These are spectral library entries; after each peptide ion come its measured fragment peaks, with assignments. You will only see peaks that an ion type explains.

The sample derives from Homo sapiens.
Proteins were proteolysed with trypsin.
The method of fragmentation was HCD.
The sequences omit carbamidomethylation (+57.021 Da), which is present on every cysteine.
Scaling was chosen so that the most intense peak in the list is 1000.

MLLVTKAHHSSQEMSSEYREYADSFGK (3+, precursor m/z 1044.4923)
* 129.10|293 [y1-H2O]
* 130.09|116 [y1-NH3]
* 147.11|196 [y1]
* 186.12|112 [y2-H2O]
* 204.14|581 [y2]
* 217.14|554 [a2]
* 230.15|147 [internal TK]
* 245.13|855 [b2]
* 351.20|249 [y3]
* 358.22|846 [b3]
* 429.29|112 [a4]
* 438.24|1000 [y4]
* 457.29|213 [b4]
* 553.26|169 [y5]
* 558.33|148 [b5]
* 618.29|186 [y10^2]
* 624.30|104 [y6]
* 731.88|102 [b13^2]
* 739.46|175 [b7-H2O]
* 757.46|370 [b7]
* 835.36|95 [y14^2]
* 866.54|91 [a8]
* 894.52|278 [b8]
* 925.42|215 [y24^3]
* 963.12|401 [y25^3]
* 1000.82|93 [y26^3]
* 1007.43|163 [y17^2]
* 1038.49|421 [parent-H2O^3]
* 1038.83|940 [parent-NH3^3]
* 1050.95|323 [y18^2]
* 1110.97|90 [y19-NH3^2]
* 1119.47|566 [y19^2]
* 1188.01|632 [y20^2]
* 1223.53|753 [y21^2]
* 1235.57|93 [y10]
* 1287.58|332 [y22^2]
* 1329.60|119 [y23-NH3^2]
* 1338.11|555 [y23^2]
* 1347.63|716 [b23^2]
* 1382.64|119 [b24-NH3^2]
* 1387.64|265 [y24^2]
* 1391.13|116 [b24^2]
* 1444.17|216 [y25^2]
* 1451.65|128 [y12]
* 1464.69|207 [b25^2]
* 1493.19|138 [b26^2]
Conf.: very high, 99%

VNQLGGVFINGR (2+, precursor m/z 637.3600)
* 120.08|234 [F immonium]
* 158.09|53 [y1-NH3]
* 171.11|39 [internal LG]
* 175.12|277 [y1]
* 197.09|116 [b2-NH3]
* 214.12|239 [b2]
* 232.14|136 [y2]
* 243.11|211 [internal NQ]
* 325.15|147 [b3-NH3]
* 342.18|365 [b3]
* 346.19|132 [y3]
* 356.20|49 [internal NQL]
* 455.27|44 [b4]
* 459.27|118 [y4]
* 606.35|364 [y5]
* 705.41|48 [y6]
* 762.43|225 [y7]
* 819.46|1000 [y8]
* 932.54|370 [y9]
* 1060.60|91 [y10]
Conf.: very high, 99%

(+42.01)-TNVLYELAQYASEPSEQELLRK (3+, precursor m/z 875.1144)
* 101.07|64 [Q immonium]
* 116.07|103 [a1]
* 136.08|207 [Y immonium]
* 200.10|172 [internal AQ]
* 213.16|58 [internal VL]
* 240.10|214 [b2-H2O]
* 241.08|49 [b2-NH3]
* 258.11|1000 [b2]
* 293.11|156 [internal YE]
* 313.19|57 [internal LAQ]
* 329.18|83 [a3]
* 339.17|136 [b3-H2O]
* 357.18|749 [b3]
* 363.17|84 [internal AQY]
* 406.20|177 [internal LYE]
* 416.30|45 [y3]
* 452.25|66 [b4-H2O]
* 470.26|239 [b4]
* 477.24|83 [internal YELA]
* 550.31|115 [y9^2]
* 633.34|76 [b5]
* 693.88|115 [y12^2]
* 762.38|137 [b6]
* 775.40|124 [y13^2]
* 839.42|73 [y14^2]
* 931.48|173 [y16^2]
* 996.01|196 [y17^2]
* 1077.54|299 [y18^2]
* 1099.61|751 [y9]
* 1134.09|299 [y19^2]
* 1240.66|67 [y21^2]
* 1315.68|366 [y11]
* 1386.73|347 [y12]
* 1549.79|242 [y13]
Conf.: very high, 99%

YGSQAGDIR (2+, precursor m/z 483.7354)
* 101.07|69 [Q immonium]
* 136.08|1000 [Y immonium]
* 145.06|32 [internal GS]
* 175.12|110 [y1]
* 193.10|159 [a2]
* 216.10|80 [internal SQ]
* 221.09|291 [b2]
* 255.11|15 [internal GSQ-H2O]
* 271.18|17 [y2-NH3]
* 273.12|36 [internal GSQ]
* 280.13|15 [a3]
* 288.20|489 [y2]
* 308.13|63 [b3]
* 321.17|54 [y6-H2O^2]
* 344.16|25 [internal GSQA]
* 393.20|55 [y8-H2O^2]
* 418.17|28 [b4-H2O]
* 436.18|25 [b4]
* 460.25|193 [y4]
* 474.73|18 [parent-H2O^2]
* 531.29|403 [y5]
* 642.32|113 [y6-NH3]
* 659.35|161 [y6]
* 746.38|262 [y7]
* 785.40|16 [y8-H2O]
* 786.38|73 [y8-NH3]
* 803.40|605 [y8]
Conf.: very high, 99%